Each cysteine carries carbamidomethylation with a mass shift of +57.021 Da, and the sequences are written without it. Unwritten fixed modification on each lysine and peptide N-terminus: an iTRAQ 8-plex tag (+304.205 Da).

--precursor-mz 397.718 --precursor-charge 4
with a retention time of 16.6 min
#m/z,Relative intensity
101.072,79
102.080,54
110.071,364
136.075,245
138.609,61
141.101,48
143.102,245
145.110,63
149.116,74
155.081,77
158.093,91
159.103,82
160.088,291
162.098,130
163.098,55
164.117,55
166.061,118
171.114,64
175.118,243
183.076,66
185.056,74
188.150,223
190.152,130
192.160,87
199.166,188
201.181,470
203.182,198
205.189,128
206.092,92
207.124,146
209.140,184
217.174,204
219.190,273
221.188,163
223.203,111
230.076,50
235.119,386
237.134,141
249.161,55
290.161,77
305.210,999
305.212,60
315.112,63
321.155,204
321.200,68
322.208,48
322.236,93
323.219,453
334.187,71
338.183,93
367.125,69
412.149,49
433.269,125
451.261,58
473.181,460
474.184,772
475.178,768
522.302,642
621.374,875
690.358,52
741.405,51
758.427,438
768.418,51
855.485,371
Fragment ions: y1 175.118, y2 338.183, y3 451.261, y4 522.302, y5 621.374, y6 758.427, y7 855.485, b1 433.269, y1-NH3 158.093, y2-NH3 321.155, y6-NH3 741.405, int PHV 334.187, imm(Q) 101.072, imm(H) 110.071, imm(Y) 136.075, cleaved tag 305.212
Plausible peptides:
1. QADNPHVALYR, probability 99%
Modified residues: only the fixed ones
Chemical formula: C63[13C]7H110N21[15N]O20
Theoretical neutral mass: 1586.8472 Da
Bond coverage: 8 of 10
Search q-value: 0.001
Taxon: Mus musculus
Measured neutral mass: 1586.843 Da

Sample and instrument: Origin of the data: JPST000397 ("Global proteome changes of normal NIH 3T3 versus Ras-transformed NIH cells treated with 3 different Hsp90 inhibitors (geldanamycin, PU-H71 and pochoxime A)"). The sample is from Mus musculus. Proteins were proteolysed with trypsin. Tandem mass spectra were obtained on TripleTOF 5600.